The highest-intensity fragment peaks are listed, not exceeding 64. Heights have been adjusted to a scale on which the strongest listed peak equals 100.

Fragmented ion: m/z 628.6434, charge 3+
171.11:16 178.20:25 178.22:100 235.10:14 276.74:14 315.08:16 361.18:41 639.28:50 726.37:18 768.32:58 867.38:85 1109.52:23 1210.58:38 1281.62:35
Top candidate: IGDFGLATK[+114.0429]VEYDGER
Estimated confidence: confident
Also possible: n/a
Calculated mass: 1882.9061 Da; Intensity explained: 68%; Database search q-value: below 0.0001; From protein: Serine/threonine-protein kinase PLK1 (PLK1, P53350); Position in protein: 192-207; Protein's organism: Homo sapiens; Neutral mass: 1882.908 Da; Residues the ladder does not order: I1-G2, D3-F4, G5-L6, Y12-D13, G14-R16
Ions assigned:
y3: 361.18
y5: 639.28
y6: 768.32
y7: 867.38
y8: 1109.52
y9: 1210.58
y10: 1281.62
y12 2+: 726.37
b2: 171.11

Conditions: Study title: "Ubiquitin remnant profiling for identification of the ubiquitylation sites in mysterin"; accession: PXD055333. Species sampled: Homo sapiens. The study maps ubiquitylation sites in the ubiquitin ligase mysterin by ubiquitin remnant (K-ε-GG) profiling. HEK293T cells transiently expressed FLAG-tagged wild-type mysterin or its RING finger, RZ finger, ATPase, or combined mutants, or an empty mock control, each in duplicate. The sample: strain: HEK293T; material: cells; genotype: mysterin RING finger mutant (H4014N) overexpression; extract: K-ε-GG ubiquitin remnant peptide enrichment. Enzymatic digestion was performed using trypsin. Instrument = Orbitrap Fusion Lumos; fragmentation = HCD.